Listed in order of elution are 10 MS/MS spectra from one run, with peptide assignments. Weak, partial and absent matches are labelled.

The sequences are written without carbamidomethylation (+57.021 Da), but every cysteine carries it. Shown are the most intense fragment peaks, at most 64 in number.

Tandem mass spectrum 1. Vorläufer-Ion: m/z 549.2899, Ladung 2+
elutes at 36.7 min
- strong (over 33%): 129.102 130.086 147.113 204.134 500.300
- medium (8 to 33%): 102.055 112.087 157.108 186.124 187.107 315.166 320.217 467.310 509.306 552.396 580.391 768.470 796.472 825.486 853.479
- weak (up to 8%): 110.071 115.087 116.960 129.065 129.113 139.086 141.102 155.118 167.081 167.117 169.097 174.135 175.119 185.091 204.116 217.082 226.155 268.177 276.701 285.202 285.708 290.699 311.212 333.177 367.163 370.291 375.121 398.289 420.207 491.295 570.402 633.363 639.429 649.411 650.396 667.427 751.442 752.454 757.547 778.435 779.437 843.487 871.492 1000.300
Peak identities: 147.113 [y1 +K], 204.134 [y2 +G], 333.177 [y3 +E], 420.207 [y4 +S], 285.202 [b2 +RK], 398.289 [b3 +L], 129.102 [y1-H2O], 130.086 [y1-NH3], 186.124 [y2-H2O], 187.107 [y2-NH3], 315.166 [y3-H2O], 843.487 [y8-H3PO4], 268.177 [b2-NH3], 467.310 [b4-H3PO4], 580.391 [b5-H3PO4], 290.699 [b5-H3PO4++], 667.427 [b6-H3PO4], 796.472 [b7-H3PO4], 853.479 [b8-H3PO4], 129.113 [a1], 370.291 [a3], 500.300 [parent-H3PO4++], 217.082 [int SE], 102.055 [imm E], 112.087 [imm R-NH3]
First choice: RKLS(ph)LSEGK - almost certain, 99%
Modified residues: phosphorylation on S4; Calculated mass: 1096.5642 Da; Precursor error: +1.0 ppm; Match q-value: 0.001

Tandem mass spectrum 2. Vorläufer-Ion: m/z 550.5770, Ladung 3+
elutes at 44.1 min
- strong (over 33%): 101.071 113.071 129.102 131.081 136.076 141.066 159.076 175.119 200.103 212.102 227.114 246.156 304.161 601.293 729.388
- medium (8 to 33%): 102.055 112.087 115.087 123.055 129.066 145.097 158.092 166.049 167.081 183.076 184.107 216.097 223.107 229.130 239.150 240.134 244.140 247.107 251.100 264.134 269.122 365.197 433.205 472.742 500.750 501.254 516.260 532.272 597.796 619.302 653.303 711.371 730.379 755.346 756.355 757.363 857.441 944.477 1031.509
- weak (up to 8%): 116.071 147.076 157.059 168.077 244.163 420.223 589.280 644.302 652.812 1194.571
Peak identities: 175.119 [y1 +R], 304.161 [y2 +E], 433.205 [y3 +E], 532.272 [y4 +V], 159.076 [b2 +GT], 158.092 [y1-NH3], 601.293 [y5-H3PO4], 729.388 [y6-H3PO4], 365.197 [y6-H3PO4++], 857.441 [y7-H3PO4], 944.477 [y8-H3PO4], 472.742 [y8-H3PO4++], 1031.509 [y9-H3PO4], 516.260 [y9-H3PO4++], 1194.571 [y10-H3PO4], 597.796 [y10-H3PO4++], 141.066 [b2-H2O], 212.102 [b3-H2O], 131.081 [a2], 200.103 [int AQ], 216.097 [int SQ], 223.107 [int YS-CO], 251.100 [int YS], 101.071 [imm Q], 102.055 [imm E], 112.087 [imm R-NH3], 136.076 [imm Y]
First choice: GTAQYSSQKS(ph)VEER - almost certain, 99%
Modified residues: phosphorylation on S10; Calculated mass: 1648.7094 Da; Precursor error: -0.1 ppm

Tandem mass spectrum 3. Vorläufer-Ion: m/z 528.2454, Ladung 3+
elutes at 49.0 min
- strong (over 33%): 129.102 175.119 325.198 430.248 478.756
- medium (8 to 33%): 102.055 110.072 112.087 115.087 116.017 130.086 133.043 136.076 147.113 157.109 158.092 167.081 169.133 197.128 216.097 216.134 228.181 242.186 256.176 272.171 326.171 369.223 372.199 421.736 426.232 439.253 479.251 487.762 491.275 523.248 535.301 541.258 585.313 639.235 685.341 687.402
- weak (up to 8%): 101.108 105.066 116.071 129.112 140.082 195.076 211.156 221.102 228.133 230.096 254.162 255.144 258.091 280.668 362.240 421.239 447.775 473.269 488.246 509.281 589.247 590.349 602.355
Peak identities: 147.113 [y1 +K], 362.240 [y3 +SK], 590.349 [y5 +VE], 687.402 [y6 +P], 242.186 [b2 +KL], 639.235 [b5 +S(ph)DD], 129.102 [y1-H2O], 130.086 [y1-NH3], 473.269 [y4-H2O], 426.232 [b4-H3PO4], 541.258 [b5-H3PO4], 101.108 [a1], 102.055 [imm E], 133.043 [imm C(cam)]
First choice: KLS(ph)DDPCPVESKK - highly likely, 90%
Modified residues: phosphorylation on S3; Calculated mass: 1581.7110 Da; Precursor error: +2.1 ppm; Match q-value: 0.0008

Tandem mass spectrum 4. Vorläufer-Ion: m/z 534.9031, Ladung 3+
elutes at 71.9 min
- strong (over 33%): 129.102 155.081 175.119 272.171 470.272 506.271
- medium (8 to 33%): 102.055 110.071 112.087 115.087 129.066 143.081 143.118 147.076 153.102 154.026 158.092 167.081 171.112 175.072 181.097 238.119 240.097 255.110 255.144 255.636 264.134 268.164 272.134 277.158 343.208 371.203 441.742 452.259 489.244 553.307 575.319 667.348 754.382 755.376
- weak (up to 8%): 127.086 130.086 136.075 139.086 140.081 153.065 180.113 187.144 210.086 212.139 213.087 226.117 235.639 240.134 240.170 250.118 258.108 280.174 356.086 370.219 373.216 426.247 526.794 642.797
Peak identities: 175.119 [y1 +R], 272.171 [y2 +P], 373.216 [y3 +T], 470.272 [y4 +P], 235.639 [y4++], 175.072 [b2 +SS], 356.086 [b3 +T(ph)], 158.092 [y1-NH3], 255.144 [y2-NH3], 452.259 [y4-H2O], 553.307 [y5-H3PO4], 277.158 [y5-H3PO4++], 667.348 [y6-H3PO4], 754.382 [y7-H3PO4], 441.742 [y8-H3PO4++], 526.794 [y10-H3PO4++], 575.319 [y11-H3PO4++], 258.108 [b3-H3PO4], 147.076 [a2], 268.164 [int PGL], 112.087 [imm R-NH3]
First choice: SST(ph)PGLKSNT(ph)PTPR - more likely than not, 80%; else SS(ph)TPGLKSNT(ph)PTPR - less likely, 10%; else S(ph)STPGLKSNT(ph)PTPR - less likely, 5%
Positional isomers that this scan does not fully resolve.

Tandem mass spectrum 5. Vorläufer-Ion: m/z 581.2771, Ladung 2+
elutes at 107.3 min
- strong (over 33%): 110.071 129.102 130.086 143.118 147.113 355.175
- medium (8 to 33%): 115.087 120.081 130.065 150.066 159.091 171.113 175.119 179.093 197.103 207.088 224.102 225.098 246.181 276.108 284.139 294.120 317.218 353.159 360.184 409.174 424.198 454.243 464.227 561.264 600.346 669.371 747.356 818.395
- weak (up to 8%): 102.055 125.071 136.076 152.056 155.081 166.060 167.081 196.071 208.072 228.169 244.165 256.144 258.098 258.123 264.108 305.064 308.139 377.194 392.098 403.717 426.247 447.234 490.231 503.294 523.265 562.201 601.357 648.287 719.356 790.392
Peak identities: 147.113 [y1 +K], 246.181 [y2 +V], 317.218 [y3 +A], 503.294 [y4 +W], 600.346 [y5 +P], 171.113 [b2 +GL], 562.201 [b5 +SHS(ph)], 129.102 [y1-H2O], 130.086 [y1-NH3], 228.169 [y2-H2O], 669.371 [y6-H3PO4], 403.717 [y7-H3PO4++], 447.234 [y8-H3PO4++], 377.194 [b4-H2O], 464.227 [b5-H3PO4], 747.356 [b7-H3PO4], 818.395 [b8-H3PO4], 143.118 [a2], 197.103 [int SH-CO], 207.088 [int SH-H2O], 225.098 [int SH], 256.144 [int PW-CO], 258.123 [int WA], 284.139 [int PW], 305.064 [int HS(ph)], 355.175 [int PWA], 392.098 [int SHS(ph)], 454.243 [int PWAV], 110.071 [imm H], 159.091 [imm W]
First choice: GLSHS(ph)PWAVK - highly likely, 95%
Modified residues: phosphorylation on S5; Calculated mass: 1160.5380 Da; Precursor error: +1.5 ppm; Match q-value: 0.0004

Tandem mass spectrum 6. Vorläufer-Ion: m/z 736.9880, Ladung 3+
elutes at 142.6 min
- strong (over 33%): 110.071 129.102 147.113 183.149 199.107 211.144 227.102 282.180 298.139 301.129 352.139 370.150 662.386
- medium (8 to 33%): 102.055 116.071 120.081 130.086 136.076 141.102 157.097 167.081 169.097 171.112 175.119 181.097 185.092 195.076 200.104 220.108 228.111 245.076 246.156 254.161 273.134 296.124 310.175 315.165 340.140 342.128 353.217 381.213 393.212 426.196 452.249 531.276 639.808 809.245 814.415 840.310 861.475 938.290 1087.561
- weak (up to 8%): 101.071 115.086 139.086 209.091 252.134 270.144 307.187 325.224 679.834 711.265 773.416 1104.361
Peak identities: 147.113 [y1 +K], 310.175 [y2 +Y], 381.213 [y3 +A], 452.249 [y4 +A], 662.386 [y6 +PI], 861.475 [y8 +AQ], 301.129 [b2 +HY], 809.245 [b6], 938.290 [b7 +E], 129.102 [y1-H2O], 130.086 [y1-NH3], 773.416 [y7-NH3], 370.150 [b3-H3PO4], 711.265 [b6-H3PO4], 840.310 [b7-H3PO4], 1104.361 [b9-H2O], 273.134 [a2], 282.180 [int PIA], 298.139 [int PEA], 342.128 [int PED], 353.217 [int PIAA], 426.196 [int PEAQ], 101.071 [imm Q], 102.055 [imm E], 110.071 [imm H], 136.076 [imm Y]
First choice: HYS(ph)PEDEPSPEAQPIAAYK - almost certain, 99%
Modified residues: phosphorylation on S3; Calculated mass: 2207.9412 Da; Precursor error: +0.4 ppm; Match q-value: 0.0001

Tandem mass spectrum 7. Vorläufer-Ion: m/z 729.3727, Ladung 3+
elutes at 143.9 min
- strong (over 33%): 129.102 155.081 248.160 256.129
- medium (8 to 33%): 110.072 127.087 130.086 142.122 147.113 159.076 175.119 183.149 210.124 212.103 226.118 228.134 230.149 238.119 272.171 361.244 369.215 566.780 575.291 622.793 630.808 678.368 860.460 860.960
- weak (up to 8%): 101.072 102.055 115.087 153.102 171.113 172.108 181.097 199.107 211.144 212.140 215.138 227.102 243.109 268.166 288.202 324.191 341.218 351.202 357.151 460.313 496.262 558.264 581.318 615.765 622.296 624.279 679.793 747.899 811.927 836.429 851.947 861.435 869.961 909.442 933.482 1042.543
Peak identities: 147.113 [y1 +K], 248.160 [y2 +T], 361.244 [y3 +L], 460.313 [y4 +V], 1042.543 [y9], 909.442 [y17++], 211.144 [b2 +IP], 268.166 [b3 +G], 369.215 [b4 +T], 129.102 [y1-H2O], 130.086 [y1-NH3], 230.149 [y2-H2O], 747.899 [y14-H3PO4++], 811.927 [y16-H3PO4++], 860.460 [y17-H3PO4++], 351.202 [b4-H2O], 183.149 [a2], 341.218 [a4], 226.118 [int PGA], 238.119 [int PGT-H2O], 243.109 [int GAGG], 256.129 [int PGT], 357.151 [int NNQ], 496.262 [int PGAGGR], 101.072 [imm Q], 102.055 [imm E], 860.960 [y17-H3PO4++ iso1]
First choice: IPGTPGAGGRLS(ph)PENNQVLTK - almost certain, 99%
Modified residues: phosphorylation on S12; Calculated mass: 2185.0892 Da; Precursor error: +3.2 ppm

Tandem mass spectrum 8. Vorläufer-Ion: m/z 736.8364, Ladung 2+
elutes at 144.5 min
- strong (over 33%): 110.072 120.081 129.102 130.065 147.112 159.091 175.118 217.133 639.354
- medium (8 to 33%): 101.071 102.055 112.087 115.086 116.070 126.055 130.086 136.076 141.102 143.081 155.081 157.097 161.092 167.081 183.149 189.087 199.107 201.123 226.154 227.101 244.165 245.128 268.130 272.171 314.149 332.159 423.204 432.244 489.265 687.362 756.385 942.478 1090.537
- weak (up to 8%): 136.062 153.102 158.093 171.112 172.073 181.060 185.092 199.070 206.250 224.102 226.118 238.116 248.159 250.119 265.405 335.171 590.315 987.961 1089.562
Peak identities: 147.112 [y1 +K], 248.159 [y2 +T], 432.244 [y4 +PS], 489.265 [y5 +G], 590.315 [y6 +T], 687.362 [y7 +P], 189.087 [b2 +TS], 129.102 [y1-H2O], 130.086 [y1-NH3], 756.385 [y8-H3PO4], 942.478 [y10-H3PO4], 1089.562 [y11-H3PO4], 268.130 [b3-H2O], 161.092 [a2], 314.149 [int SPF-H2O], 332.159 [int SPF], 120.081 [imm F]
First choice: TSPFSVS(ph)PTGPSTK - highly likely, 95%; else TSPFS(ph)VSPTGPSTK - less likely, 5%
Positional isomers that this scan does not fully resolve.
Modified residues: phosphorylation on S7; Calculated mass: 1471.6596 Da; Precursor error: -0.9 ppm

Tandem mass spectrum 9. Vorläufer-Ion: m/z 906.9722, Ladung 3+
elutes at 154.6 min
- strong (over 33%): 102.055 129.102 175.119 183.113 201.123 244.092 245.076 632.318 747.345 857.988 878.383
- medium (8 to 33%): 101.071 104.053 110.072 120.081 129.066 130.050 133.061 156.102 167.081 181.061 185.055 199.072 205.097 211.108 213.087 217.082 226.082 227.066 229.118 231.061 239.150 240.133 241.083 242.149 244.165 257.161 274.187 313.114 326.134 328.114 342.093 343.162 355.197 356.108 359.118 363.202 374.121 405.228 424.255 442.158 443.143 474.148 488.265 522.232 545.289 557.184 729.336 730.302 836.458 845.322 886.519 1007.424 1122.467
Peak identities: 175.119 [y1 +R], 274.187 [y2 +V], 405.228 [y3 +M], 730.302 [y6 +SGT(ph)], 845.322 [y7 +D], 229.118 [b2 +EV], 257.161 [y2-NH3], 488.265 [y4-H3PO4], 545.289 [y5-H3PO4], 632.318 [y6-H3PO4], 747.345 [y7-H3PO4], 878.383 [y8-H3PO4], 1007.424 [y9-H3PO4], 211.108 [b2-H2O], 326.134 [b3-H2O], 102.055 [a1], 201.123 [a2], 217.082 [int DE-CO], 227.066 [int DE-H2O], 231.061 [int DD], 244.092 [int DQ], 245.076 [int DE], 343.162 [int VDQ], 356.108 [int DEE-H2O], 359.118 [int DQD], 374.121 [int DEE], 474.148 [int DQDD], 101.071 [imm Q], 104.053 [imm M]
First choice: EVDQDDEENS(ph)EEDEMDSGT(ph)MVR - highly likely, 95%
Modified residues: phosphorylation on S10 and phosphorylation on T19; Calculated mass: 2717.8871 Da; Precursor error: +2.8 ppm

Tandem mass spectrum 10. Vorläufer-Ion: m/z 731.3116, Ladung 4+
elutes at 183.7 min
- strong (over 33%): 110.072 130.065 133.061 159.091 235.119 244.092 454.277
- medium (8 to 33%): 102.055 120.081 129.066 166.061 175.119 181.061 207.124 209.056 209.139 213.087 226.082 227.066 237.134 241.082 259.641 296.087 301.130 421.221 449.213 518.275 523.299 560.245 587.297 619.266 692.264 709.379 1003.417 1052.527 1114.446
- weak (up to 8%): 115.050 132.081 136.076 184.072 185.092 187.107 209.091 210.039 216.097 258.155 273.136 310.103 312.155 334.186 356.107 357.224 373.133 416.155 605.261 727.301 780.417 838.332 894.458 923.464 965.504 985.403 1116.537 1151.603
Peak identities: 175.119 [y1 +R], 421.221 [y3 +VM(ox)], 518.275 [y4 +P], 259.641 [y4++], 244.092 [b2 +DQ], 373.133 [b3 +E], 258.155 [y2-CH4SO], 357.224 [y3-CH4SO], 454.277 [y4-CH4SO], 587.297 [y5-H3PO4], 226.082 [b2-H2O], 227.066 [b2-NH3], 356.107 [b3-NH3], 216.097 [a2], 312.155 [int PDV], 334.186 [int PHV], 416.155 [int HYD], 449.213 [int PDVH], 727.301 [int PDVHYD], 102.055 [imm E], 110.072 [imm H], 120.081 [imm F], 136.076 [imm Y], 159.091 [imm W]
First choice: DQEPDVHYDFEPHVSANAWS(ph)PVM(ox)R - more likely than not, 75%; else DQEPDVHYDFEPHVS(ph)ANAWSPVM(ox)R - less likely, 10%; else another sequence or form - less likely, 15%
Positional isomers that this scan does not fully resolve.

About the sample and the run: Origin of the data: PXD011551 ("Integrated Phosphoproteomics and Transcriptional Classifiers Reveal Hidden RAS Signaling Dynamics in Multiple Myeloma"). Organism: Homo sapiens. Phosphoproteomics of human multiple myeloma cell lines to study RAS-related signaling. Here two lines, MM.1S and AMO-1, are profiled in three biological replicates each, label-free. The sample: health: multiple myeloma; strain: MM.1S; extract: phosphopeptide enrichment (Fe3+-IMAC). Digest: trypsin. Mass spectrometer Q Exactive Plus, fragmentation HCD.